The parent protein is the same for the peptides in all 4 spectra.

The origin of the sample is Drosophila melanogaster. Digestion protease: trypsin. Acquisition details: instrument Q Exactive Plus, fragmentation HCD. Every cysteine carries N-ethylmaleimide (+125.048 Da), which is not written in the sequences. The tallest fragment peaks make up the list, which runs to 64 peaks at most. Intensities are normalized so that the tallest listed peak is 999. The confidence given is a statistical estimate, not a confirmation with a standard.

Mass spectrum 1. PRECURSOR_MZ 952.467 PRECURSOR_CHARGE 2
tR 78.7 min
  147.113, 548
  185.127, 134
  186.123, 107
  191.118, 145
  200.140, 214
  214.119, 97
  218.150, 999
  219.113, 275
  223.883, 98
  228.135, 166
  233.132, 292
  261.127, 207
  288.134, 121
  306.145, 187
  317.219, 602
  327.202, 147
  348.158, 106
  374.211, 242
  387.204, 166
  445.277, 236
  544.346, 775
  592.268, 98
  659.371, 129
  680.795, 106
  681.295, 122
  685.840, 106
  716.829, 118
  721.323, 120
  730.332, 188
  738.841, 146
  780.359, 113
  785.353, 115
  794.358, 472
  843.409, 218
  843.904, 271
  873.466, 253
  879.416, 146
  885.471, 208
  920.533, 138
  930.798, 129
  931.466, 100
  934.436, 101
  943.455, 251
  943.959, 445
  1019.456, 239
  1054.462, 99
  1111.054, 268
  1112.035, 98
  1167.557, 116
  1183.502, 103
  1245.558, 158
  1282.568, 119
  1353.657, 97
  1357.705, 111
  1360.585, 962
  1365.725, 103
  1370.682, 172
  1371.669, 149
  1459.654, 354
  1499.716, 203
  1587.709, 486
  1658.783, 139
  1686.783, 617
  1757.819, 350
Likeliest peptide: FASVETCRPEDVQVAK - very high
Explained peaks:
  147.113, 548 y1
  185.127, 134 ?
  186.123, 107 ?
  191.118, 145 a2
  200.140, 214 y2-H2O
  214.119, 97 ?
  218.150, 999 y2
  219.113, 275 b2
  223.883, 98 ?
  228.135, 166 int. VQ
  233.132, 292 ?
  261.127, 207 ?
  288.134, 121 b3-H2O
  306.145, 187 b3
  317.219, 602 y3
  327.202, 147 int. VQV
  348.158, 106 ?
  374.211, 242 ?
  387.204, 166 b4-H2O
  445.277, 236 y4
  544.346, 775 y5
  592.268, 98 ?
  659.371, 129 y6
  680.795, 106 b11^2+
  681.295, 122 b11^2+ M+1
  685.840, 106 y11^2+
  716.829, 118 ?
  721.323, 120 b12-H2O^2+
  730.332, 188 b12^2+
  738.841, 146 ?
  780.359, 113 ?
  785.353, 115 b13-H2O^2+
  794.358, 472 b13^2+
  843.409, 218 y14^2+
  843.904, 271 y14^2+ M+1
  873.466, 253 ?
  879.416, 146 b15^2+
  885.471, 208 y8
  920.533, 138 ?
  930.798, 129 ?
  931.466, 100 ?
  934.436, 101 ?
  943.455, 251 p-H2O^2+
  943.959, 445 p-NH3^2+
  1019.456, 239 b8
  1054.462, 99 ?
  1111.054, 268 ?
  1112.035, 98 ?
  1167.557, 116 ?
  1183.502, 103 ?
  1245.558, 158 b10
  1282.568, 119 ?
  1353.657, 97 y11-NH3
  1357.705, 111 ?
  1360.585, 962 b11
  1365.725, 103 ?
  1370.682, 172 y11
  1371.669, 149 ?
  1459.654, 354 b12
  1499.716, 203 y12
  1587.709, 486 b13
  1658.783, 139 a14
  1686.783, 617 b14
  1757.819, 350 b15

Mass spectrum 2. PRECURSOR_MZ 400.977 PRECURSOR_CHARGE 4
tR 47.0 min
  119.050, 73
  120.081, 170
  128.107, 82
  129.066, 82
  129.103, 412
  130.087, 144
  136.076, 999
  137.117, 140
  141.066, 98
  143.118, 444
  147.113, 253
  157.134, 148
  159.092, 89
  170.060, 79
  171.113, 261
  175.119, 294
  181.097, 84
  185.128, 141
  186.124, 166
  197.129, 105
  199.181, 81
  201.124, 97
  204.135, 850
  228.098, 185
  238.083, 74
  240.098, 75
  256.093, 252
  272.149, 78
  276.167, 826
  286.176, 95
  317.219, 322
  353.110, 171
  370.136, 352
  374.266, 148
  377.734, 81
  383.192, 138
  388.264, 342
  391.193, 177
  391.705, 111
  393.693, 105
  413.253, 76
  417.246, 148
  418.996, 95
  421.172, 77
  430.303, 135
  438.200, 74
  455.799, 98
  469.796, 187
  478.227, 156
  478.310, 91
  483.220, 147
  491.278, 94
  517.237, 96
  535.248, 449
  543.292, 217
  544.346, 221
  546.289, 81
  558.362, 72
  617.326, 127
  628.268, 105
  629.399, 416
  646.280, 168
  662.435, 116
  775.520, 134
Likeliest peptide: IKHLVALYQGSDTR - very high
Explained peaks:
  119.050, 73 ?
  120.081, 170 ?
  128.107, 82 ?
  129.066, 82 ?
  129.103, 412 ?
  130.087, 144 ?
  136.076, 999 Y immonium
  137.117, 140 ?
  141.066, 98 ?
  143.118, 444 ?
  147.113, 253 ?
  157.134, 148 ?
  159.092, 89 ?
  170.060, 79 ?
  171.113, 261 ?
  175.119, 294 y1
  181.097, 84 ?
  185.128, 141 ?
  186.124, 166 ?
  197.129, 105 ?
  199.181, 81 ?
  201.124, 97 ?
  204.135, 850 ?
  228.098, 185 ?
  238.083, 74 ?
  240.098, 75 ?
  256.093, 252 ?
  272.149, 78 ?
  276.167, 826 y2
  286.176, 95 ?
  317.219, 322 ?
  353.110, 171 ?
  370.136, 352 ?
  374.266, 148 ?
  377.734, 81 ?
  383.192, 138 ?
  388.264, 342 b7^2+
  391.193, 177 y3
  391.705, 111 ?
  393.693, 105 ?
  413.253, 76 ?
  417.246, 148 ?
  418.996, 95 ?
  421.172, 77 ?
  430.303, 135 ?
  438.200, 74 ?
  455.799, 98 ?
  469.796, 187 b8^2+
  478.227, 156 y4
  478.310, 91 ?
  483.220, 147 ?
  491.278, 94 ?
  517.237, 96 y5-H2O
  535.248, 449 y5
  543.292, 217 ?
  544.346, 221 ?
  546.289, 81 ?
  558.362, 72 ?
  617.326, 127 ?
  628.268, 105 ?
  629.399, 416 ?
  646.280, 168 y6-NH3
  662.435, 116 b6
  775.520, 134 b7

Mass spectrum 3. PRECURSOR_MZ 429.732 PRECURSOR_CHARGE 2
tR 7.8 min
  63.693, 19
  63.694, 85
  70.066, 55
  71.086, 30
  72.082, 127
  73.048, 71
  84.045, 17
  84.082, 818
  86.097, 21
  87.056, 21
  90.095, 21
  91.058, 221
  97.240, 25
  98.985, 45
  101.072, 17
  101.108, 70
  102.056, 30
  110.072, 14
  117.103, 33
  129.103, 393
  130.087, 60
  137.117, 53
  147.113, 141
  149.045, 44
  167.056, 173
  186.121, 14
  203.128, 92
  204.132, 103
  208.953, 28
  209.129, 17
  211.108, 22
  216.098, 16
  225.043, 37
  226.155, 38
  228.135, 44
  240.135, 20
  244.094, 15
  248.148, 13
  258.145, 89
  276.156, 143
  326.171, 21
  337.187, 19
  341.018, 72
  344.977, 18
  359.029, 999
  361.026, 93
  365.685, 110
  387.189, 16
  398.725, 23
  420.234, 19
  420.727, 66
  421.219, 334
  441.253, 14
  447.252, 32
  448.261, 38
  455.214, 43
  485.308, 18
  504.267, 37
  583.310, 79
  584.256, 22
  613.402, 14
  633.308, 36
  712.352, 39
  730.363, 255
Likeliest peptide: KPEVEEK - very high
Explained peaks:
  63.693, 19 ?
  63.694, 85 ?
  70.066, 55 P immonium
  71.086, 30 ?
  72.082, 127 V immonium
  73.048, 71 ?
  84.045, 17 E-H2O immonium
  84.082, 818 K-NH3 immonium
  86.097, 21 ?
  87.056, 21 ?
  90.095, 21 ?
  91.058, 221 ?
  97.240, 25 ?
  98.985, 45 ?
  101.072, 17 ?
  101.108, 70 a1
  102.056, 30 E immonium
  110.072, 14 ?
  117.103, 33 ?
  129.103, 393 y1-H2O
  130.087, 60 y1-NH3
  137.117, 53 ?
  147.113, 141 y1
  149.045, 44 ?
  167.056, 173 ?
  186.121, 14 ?
  203.128, 92 ?
  204.132, 103 ?
  208.953, 28 ?
  209.129, 17 b2-NH3
  211.108, 22 ?
  216.098, 16 ?
  225.043, 37 ?
  226.155, 38 b2
  228.135, 44 ?
  240.135, 20 ?
  244.094, 15 ?
  248.148, 13 ?
  258.145, 89 y2-H2O
  276.156, 143 y2
  326.171, 21 int. PEV
  337.187, 19 b3-H2O
  341.018, 72 ?
  344.977, 18 ?
  359.029, 999 ?
  361.026, 93 ?
  365.685, 110 y6^2+
  387.189, 16 y3-H2O
  398.725, 23 ?
  420.234, 19 ?
  420.727, 66 p-H2O^2+
  421.219, 334 p-NH3^2+
  441.253, 14 ?
  447.252, 32 ?
  448.261, 38 ?
  455.214, 43 int. PEVE
  485.308, 18 ?
  504.267, 37 y4
  583.310, 79 b5
  584.256, 22 int. PEVEE
  613.402, 14 ?
  633.308, 36 y5
  712.352, 39 b6
  730.363, 255 y6

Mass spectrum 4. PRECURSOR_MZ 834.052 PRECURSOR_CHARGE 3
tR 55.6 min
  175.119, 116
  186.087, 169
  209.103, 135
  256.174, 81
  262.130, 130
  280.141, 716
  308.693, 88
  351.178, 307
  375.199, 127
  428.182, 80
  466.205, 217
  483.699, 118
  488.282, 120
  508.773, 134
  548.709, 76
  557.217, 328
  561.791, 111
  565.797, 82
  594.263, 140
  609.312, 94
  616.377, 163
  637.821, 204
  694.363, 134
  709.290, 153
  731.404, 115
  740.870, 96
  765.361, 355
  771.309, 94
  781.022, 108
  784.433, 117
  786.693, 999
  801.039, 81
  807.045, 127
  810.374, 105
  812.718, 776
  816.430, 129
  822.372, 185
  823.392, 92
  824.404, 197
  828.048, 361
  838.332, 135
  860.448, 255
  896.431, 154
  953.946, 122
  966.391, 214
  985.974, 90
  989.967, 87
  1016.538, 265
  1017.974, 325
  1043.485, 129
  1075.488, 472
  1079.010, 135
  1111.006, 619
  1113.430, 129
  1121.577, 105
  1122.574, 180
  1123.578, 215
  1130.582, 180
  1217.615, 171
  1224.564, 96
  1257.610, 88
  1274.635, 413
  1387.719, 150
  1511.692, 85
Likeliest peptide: AAHADGADEQM[Oxidation]LGSNGVEDKLAER - very high
Explained peaks:
  175.119, 116 y1
  186.087, 169 ?
  209.103, 135 int. AH
  256.174, 81 ?
  262.130, 130 b3-H2O
  280.141, 716 b3
  308.693, 88 y5^2+
  351.178, 307 b4
  375.199, 127 y3
  428.182, 80 ?
  466.205, 217 b5
  483.699, 118 b10^2+
  488.282, 120 y4
  508.773, 134 y9^2+
  548.709, 76 b11-NH3^2+
  557.217, 328 b11^2+
  561.791, 111 ?
  565.797, 82 y10^2+
  594.263, 140 b7
  609.312, 94 y11^2+
  616.377, 163 y5
  637.821, 204 y12^2+
  694.363, 134 y13^2+
  709.290, 153 b8
  731.404, 115 y6
  740.870, 96 ?
  765.361, 355 ?
  771.309, 94 ?
  781.022, 108 ?
  784.433, 117 ?
  786.693, 999 y22^3+
  801.039, 81 ?
  807.045, 127 ?
  810.374, 105 y23^3+
  812.718, 776 p-CH4SO^3+
  816.430, 129 ?
  822.372, 185 ?
  823.392, 92 y15-NH3^2+
  824.404, 197 ?
  828.048, 361 p-H2O^3+
  838.332, 135 b9
  860.448, 255 y7
  896.431, 154 y16^2+
  953.946, 122 y17^2+
  966.391, 214 b10
  985.974, 90 y19-CH4SO^2+
  989.967, 87 ?
  1016.538, 265 y9
  1017.974, 325 y19^2+
  1043.485, 129 y20-CH4SO^2+
  1075.488, 472 y20^2+
  1079.010, 135 y21-CH4SO^2+
  1111.006, 619 y21^2+
  1113.430, 129 b11
  1121.577, 105 ?
  1122.574, 180 ?
  1123.578, 215 ?
  1130.582, 180 y10
  1217.615, 171 y11
  1224.564, 96 ?
  1257.610, 88 y12-NH3
  1274.635, 413 y12
  1387.719, 150 y13
  1511.692, 85 ?

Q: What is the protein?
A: alpha-glucosidase (CD98hc, A0A0B4KGE4).

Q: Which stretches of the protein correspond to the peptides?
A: AAHADGADEQMLGSNGVEDKLAER (71-94), FASVETCRPEDVQVAK (190-205), KPEVEEK (226-232), IKHLVALYQGSDTR (233-246).

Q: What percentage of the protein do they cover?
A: In residues: 61 of 629, or 10%.